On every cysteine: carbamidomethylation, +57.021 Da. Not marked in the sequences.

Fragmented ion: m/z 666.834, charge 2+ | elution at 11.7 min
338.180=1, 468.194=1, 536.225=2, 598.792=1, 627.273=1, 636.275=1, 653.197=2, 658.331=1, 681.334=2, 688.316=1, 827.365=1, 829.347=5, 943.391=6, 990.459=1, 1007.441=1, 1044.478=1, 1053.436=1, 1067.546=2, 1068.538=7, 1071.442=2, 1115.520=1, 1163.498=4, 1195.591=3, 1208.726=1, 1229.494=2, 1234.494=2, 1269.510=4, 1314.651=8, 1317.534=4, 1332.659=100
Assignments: 1044.48 -> b9; 1067.55 -> y10; 1115.52 -> b10; 1195.59 -> y11; 1332.66 -> p
Putative peptide: HQDSFQSITAAK [probable]
Elemental formula: C57H89N17O20
Theoretical neutral mass: 1331.6470 Da
Intensity explained: 63%
Backbone bonds with an ion: 4 of 11
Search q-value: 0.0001
Residues the ladder does not order: D3-T9, A11-K12

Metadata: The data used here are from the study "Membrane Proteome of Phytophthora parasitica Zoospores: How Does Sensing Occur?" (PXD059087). This sample is of Phytophthora nicotianae origin. The peptides come from proteins digested with trypsin. Mass spectrometer used: timsTOF Pro.